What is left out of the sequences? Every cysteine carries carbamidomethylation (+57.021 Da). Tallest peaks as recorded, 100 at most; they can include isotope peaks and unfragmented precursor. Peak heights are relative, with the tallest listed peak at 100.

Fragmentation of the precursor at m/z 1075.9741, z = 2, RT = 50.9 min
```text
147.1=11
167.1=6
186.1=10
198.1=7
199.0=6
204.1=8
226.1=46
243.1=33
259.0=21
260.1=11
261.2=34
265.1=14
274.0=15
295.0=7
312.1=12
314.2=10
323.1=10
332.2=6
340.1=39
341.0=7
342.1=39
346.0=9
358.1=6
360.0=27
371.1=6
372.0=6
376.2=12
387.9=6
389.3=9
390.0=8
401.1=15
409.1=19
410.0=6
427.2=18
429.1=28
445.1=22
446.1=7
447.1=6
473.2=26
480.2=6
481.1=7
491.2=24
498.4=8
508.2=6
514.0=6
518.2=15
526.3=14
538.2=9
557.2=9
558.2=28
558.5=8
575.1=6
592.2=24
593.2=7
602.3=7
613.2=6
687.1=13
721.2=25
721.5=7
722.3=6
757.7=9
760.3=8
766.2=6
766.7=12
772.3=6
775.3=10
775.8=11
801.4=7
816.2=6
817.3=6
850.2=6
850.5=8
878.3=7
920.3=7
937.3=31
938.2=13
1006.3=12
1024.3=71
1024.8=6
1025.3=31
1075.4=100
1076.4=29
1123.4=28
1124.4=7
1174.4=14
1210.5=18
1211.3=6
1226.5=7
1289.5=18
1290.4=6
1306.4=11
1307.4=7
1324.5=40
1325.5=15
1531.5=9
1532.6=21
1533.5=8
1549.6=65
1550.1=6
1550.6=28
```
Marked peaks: 147.1: y1 | 243.1: y2-H2O | 261.2: y2 | 332.2: a3 | 342.1: b3-H2O | 358.1: y3-H2O | 360.0: b3 | 376.2: y3 | 473.2: b4 | 491.2: y4 | 575.1: y5-NH3 | 592.2: y5 | 593.2: y5 M+1 | 602.3: b5 | 721.2: y6 | 775.3: y14²⁺ | 850.2: y7 | 920.3: y8-NH3 | 937.3: y8 | 938.2: y8 M+1 | 1006.3: y9-H2O | 1024.3: y9 | 1123.4: y10 | 1124.4: y10 M+1 | 1210.5: y11 | 1211.3: y11 M+1 | 1324.5: y12 | 1325.5: y12 M+1 | 1531.5: y14-H2O or a14 | 1532.6: y14-NH3 | 1533.5: y14-NH3 M+1 | 1549.6: y14
Shortlist:
1. [-17.0265]-QTFLEPQNSVSSEETDDNK | 99%
Explained intensity: 42% | Bond coverage: 15 of 18 | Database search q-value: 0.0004 | Neutral mass: 2149.934 Da | Order not fixed by the main ion series: Q1-F3, P6-Q7

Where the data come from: Digestion protease: trypsin. Fragmentation mode: HCD. MS2 resolution: low (0.5 m/z tolerance).